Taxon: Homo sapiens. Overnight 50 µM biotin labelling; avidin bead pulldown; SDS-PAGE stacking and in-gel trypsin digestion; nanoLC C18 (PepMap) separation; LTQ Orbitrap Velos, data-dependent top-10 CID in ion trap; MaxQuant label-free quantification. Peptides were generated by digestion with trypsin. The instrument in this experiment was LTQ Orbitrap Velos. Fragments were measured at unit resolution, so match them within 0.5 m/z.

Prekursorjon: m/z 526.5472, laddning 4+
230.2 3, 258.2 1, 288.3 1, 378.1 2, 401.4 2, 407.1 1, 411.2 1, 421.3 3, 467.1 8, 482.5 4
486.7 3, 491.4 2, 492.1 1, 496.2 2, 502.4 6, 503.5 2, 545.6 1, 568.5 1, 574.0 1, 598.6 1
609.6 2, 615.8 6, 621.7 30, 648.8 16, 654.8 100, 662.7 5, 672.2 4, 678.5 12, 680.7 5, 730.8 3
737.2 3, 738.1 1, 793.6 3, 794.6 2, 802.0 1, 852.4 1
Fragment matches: none
Likeliest peptide: unidentified